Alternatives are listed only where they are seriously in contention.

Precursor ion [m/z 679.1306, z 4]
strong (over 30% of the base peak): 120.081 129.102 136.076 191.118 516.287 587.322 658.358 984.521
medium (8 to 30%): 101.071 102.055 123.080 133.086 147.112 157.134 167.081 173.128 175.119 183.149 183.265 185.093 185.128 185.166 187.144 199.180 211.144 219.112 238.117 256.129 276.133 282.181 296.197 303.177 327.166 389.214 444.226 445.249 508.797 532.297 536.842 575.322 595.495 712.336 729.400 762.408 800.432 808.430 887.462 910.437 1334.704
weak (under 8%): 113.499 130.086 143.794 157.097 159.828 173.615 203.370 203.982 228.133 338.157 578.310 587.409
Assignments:
- y1, 175.12
- y3, 303.18
- y5, 445.25
- y6, 516.29
- y7, 587.32
- y8, 658.36
- y9, 729.40
- y10, 800.43
- y11, 887.46
- y12, 984.52
- b2, 219.11
- b3, 276.13
- b4, 389.21
- b6, 575.32
- b14, 1334.70
- a2, 191.12
- int. AL-CO, 157.13
- int. PL-CO, 183.15
- int. AL, 185.13
- int. PL, 211.14
- int. PSA-H2O, 238.12
- int. PSA, 256.13
- int. LAP, 282.18
- int. PSAA, 327.17
- imm. F, 120.08
Potential peptides: {"AFGLSVPNVHGALAPLAIPSAAAAAAAAGR with an M+1 precursor": "fairly high, 90%"}
PTMs: none
Molecular formula: C122H198N36O34
Share of listed intensity explained: 59%
Bond coverage: 15 of 29
Order not shown by the fragments: A1-F2, S5-V6, P7-A14, P15-I18, A28-G29

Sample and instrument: The sample was taken from Homo sapiens. Experimental condition: strain: primary erythroid progenitor (CFU-E) cells; material: whole cell lysate; clinical group: healthy donor; treatment: unstimulated, growth factor deprived; method: label-free LC-MS/MS, Q Exactive. The peptide ions were fragmented by HCD.